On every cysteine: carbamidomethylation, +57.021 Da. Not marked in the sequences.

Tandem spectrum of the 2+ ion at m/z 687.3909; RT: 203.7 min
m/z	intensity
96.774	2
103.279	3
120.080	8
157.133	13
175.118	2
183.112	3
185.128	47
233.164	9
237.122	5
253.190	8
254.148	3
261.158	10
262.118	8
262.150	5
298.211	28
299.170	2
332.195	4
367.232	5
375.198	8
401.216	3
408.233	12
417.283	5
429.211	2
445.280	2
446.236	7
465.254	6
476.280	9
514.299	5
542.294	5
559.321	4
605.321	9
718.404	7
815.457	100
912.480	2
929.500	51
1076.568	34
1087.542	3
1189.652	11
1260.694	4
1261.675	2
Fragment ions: 175.12 is y1, 262.15 is y2, 476.28 is y4, 605.32 is y5, 718.40 is y6, 815.46 is y7, 408.23 is y7++, 929.50 is y8, 465.25 is y8++, 1076.57 is y9, 1189.65 is y10, 1260.69 is y11, 185.13 is b2, 298.21 is b3, 445.28 is b4, 559.32 is b5, 912.48 is y8-NH3, 542.29 is b5-NH3, 157.13 is a2, 417.28 is a4, 233.16 is internal LF-CO, 261.16 is internal LF, 262.12 is internal FN, 332.20 is internal ALF, 375.20 is internal LFN, 446.24 is internal ALFN, 120.08 is F immonium
Assignment: IALFNPIETISR
Match confidence: secure, 99%
Monoisotopic mass: 1372.7715 Da
Error: -3.1 ppm
Bond coverage: 10 of 11
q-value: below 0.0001
Observed mass: 1372.767 Da
Stretches of unproven order: T9-I10

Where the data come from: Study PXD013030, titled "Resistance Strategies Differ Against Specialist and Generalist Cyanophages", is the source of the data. Experimental condition: organism: Synechococcus; treatment: cyanophage infection. Enzymatic digestion was performed using trypsin. Instrument and fragmentation method: Q Exactive, HCD.